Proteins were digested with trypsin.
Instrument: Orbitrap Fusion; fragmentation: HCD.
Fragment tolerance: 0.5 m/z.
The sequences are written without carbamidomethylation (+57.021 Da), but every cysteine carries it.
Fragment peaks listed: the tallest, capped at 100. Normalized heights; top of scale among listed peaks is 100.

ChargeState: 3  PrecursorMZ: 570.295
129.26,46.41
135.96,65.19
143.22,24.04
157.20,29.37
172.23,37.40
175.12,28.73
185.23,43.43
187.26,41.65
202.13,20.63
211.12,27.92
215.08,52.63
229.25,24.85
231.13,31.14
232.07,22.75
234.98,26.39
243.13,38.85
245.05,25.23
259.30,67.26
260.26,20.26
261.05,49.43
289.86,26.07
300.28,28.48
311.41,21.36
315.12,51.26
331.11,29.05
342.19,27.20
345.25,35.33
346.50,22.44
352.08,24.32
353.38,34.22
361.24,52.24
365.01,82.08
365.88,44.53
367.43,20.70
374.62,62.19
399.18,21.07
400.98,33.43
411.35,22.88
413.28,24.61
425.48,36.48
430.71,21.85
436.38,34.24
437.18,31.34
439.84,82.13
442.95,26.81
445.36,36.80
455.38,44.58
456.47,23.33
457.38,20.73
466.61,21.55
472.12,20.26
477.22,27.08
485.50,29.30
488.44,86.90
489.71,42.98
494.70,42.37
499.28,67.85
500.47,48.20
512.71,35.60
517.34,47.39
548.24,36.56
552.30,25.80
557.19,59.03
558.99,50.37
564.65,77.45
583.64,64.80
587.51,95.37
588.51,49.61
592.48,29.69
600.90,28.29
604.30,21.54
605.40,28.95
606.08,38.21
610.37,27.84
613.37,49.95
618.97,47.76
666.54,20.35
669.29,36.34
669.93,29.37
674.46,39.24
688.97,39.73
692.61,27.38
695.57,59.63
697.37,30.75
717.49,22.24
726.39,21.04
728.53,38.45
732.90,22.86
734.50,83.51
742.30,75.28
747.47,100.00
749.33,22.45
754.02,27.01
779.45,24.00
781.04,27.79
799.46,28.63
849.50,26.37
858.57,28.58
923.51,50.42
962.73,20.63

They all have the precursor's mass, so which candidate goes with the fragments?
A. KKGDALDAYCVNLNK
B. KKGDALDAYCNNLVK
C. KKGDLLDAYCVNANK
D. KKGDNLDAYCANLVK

(A)
Matched fragment ions of the b and y series: 19 for A, 16 for B, 7 for C and 6 for D.

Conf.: 0.99
Marked peaks: y2 at 261.05, y4 at 488.44, y5 at 587.51, y6 at 747.47, y10^2+ at 605.40, b6 at 613.37, b7 at 728.53, b7^2+ at 365.01, b8 at 799.46, b9 at 962.73, b4-H2O at 411.35, a2 at 229.25, y1-H2O or b2^2+ at 129.26, y3 or y6^2+ at 374.62, p-H2O^3+ at 564.65, Y immonium at 135.96, y5 M+1 at 588.51